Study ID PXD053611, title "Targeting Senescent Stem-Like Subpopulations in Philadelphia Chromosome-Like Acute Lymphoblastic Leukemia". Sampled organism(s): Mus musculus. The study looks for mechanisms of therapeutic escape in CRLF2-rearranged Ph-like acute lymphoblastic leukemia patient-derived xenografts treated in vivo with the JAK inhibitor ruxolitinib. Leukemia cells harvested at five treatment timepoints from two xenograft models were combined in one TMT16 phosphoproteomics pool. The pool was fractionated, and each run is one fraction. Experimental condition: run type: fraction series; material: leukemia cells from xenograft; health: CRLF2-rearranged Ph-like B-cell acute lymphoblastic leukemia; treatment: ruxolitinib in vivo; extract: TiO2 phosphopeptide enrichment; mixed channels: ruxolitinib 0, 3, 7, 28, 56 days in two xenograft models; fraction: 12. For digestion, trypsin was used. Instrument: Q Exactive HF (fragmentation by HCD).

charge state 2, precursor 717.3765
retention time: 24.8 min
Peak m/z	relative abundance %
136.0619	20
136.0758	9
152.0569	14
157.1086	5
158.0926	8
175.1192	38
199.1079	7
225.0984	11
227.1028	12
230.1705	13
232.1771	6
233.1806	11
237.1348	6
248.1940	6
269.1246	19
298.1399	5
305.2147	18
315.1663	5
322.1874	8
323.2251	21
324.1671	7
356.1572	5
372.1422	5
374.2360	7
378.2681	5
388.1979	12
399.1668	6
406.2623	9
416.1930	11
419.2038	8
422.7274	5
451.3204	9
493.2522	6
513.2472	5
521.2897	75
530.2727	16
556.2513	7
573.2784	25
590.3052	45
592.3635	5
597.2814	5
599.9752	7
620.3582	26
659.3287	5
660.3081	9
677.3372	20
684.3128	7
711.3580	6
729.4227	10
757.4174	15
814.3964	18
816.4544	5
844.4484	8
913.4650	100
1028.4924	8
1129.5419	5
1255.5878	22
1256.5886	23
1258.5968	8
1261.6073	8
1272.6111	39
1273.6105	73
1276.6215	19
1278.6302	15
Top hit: [TMTpro]-TDVHSPGNFR
Match confidence: secure, 99%
Modified residues: a TMTpro tag on the N-terminus | Theoretical neutral mass: 1432.7384 Da | Share of listed intensity explained: 56% | Protein's organism: Mus musculus | Neutral mass: 1432.738 Da | Order not shown by the fragments: G7-N8
What each peak is:
913.4650 → y8
521.2897 → b2
590.3052 → y5
175.1192 → y1
620.3582 → b3
573.2784 → y5-NH3
677.3372 → y6
269.1246 → int PGN
814.3964 → y7
305.2147 → tag ion
757.4174 → b4
225.0984 → int HS
416.1930 → int PGNF
729.4227 → a4
406.2623 → b1
660.3081 → y6-NH3
158.0926 → y1-NH3
419.2038 → y3-NH3
322.1874 → y2
1028.4924 → y9
844.4484 → b5
324.1671 → int VHS
493.2522 → y4
237.1348 → int VH
816.4544 → a5
659.3287 → y6-H2O
356.1572 → int SPGN
592.3635 → a3
378.2681 → a1
422.7274 → b5^2+
157.1086 → y1-H2O